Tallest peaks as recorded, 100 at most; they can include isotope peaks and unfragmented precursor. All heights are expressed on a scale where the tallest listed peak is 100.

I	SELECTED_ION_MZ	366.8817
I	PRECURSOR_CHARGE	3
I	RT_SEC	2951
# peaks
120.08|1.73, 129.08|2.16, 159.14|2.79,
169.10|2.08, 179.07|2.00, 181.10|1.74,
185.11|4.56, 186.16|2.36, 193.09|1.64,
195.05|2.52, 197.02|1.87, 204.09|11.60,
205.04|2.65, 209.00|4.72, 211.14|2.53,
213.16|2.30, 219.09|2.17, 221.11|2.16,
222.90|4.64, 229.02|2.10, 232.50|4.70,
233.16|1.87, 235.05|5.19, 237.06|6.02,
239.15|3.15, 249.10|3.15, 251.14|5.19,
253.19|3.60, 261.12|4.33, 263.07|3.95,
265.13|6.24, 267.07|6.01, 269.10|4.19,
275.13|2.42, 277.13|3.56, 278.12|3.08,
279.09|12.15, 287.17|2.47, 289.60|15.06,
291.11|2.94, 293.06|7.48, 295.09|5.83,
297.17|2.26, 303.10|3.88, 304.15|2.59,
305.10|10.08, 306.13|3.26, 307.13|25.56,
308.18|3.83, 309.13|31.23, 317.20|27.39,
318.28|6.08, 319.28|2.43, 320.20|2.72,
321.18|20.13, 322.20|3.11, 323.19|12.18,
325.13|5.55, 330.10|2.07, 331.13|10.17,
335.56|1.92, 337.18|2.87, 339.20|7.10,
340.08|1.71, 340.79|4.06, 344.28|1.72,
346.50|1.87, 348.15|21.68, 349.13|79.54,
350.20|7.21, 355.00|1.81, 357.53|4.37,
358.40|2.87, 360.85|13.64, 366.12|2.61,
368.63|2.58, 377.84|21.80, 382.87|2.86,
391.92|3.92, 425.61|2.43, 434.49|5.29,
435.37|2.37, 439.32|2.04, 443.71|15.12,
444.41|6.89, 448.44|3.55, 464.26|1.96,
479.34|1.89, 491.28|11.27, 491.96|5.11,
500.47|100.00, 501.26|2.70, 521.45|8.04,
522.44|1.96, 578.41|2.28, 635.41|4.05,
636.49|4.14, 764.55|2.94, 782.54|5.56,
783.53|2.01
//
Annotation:
204.09 → y2
213.16 → b2
289.60 → b5 2+
309.13 → b6-H2O 2+
317.20 → y3
360.85 → prec-H2O 3+
443.71 → y8 2+
491.28 → y9-H2O 2+
500.47 → y9 2+
521.45 → y5
522.44 → y5 13C
578.41 → b5
635.41 → b6
782.54 → b7
783.53 → b7 13C
Candidate: VIHLDGFLGK
Estimated confidence: secure, 99%
Other candidates: none found
Elemental formula: C52H83N13O13; Error: -0.1 ppm; Matched intensity: 35%; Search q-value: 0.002

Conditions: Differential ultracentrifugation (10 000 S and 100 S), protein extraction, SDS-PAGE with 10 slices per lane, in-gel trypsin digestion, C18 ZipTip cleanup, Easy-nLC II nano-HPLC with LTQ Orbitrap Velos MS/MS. Recorded for this sample: run type: fraction series; organism: Methanosaeta and Candidatus Velamenicoccus archaeovorus (enrichment culture); material: cells; medium: methanogenic medium with limonene as carbon source; fraction: gel slice 01. The protease here was trypsin. Mass spectrometer LTQ Orbitrap Velos, fragmentation CID. The fragment scans are low resolution (about ±0.5 m/z).